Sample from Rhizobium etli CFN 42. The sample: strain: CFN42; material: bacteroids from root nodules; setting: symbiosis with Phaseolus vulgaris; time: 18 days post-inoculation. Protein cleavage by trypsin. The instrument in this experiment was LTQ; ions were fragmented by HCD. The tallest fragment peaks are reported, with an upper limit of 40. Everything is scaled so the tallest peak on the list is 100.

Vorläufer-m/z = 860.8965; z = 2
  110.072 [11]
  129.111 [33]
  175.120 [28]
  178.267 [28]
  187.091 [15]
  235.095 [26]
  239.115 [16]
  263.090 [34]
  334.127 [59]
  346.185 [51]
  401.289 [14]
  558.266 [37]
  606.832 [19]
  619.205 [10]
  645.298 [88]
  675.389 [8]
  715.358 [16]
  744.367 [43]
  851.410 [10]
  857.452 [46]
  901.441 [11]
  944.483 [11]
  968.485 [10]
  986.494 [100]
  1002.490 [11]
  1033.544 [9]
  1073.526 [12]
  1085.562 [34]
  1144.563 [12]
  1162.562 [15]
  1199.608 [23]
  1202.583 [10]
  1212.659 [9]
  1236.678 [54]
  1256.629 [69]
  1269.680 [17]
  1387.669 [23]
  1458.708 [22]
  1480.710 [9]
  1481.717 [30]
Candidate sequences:
1. MMAMGNVELVSPDGNR, probability 99%
Mass error: +2.4 ppm
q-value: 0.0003
Organism: Rhizobium etli
What each peak is: y1 175.12, a2 235.10, b2 263.09, b3 334.13, y3 346.19, y5 558.27, b6-NH3 619.21, y6 645.30, y7 744.37, y8 857.45, y9-H2O 968.49, y9 986.49, y10 1085.56, y11 1199.61, y12 1256.63, y13 1387.67, y14 1458.71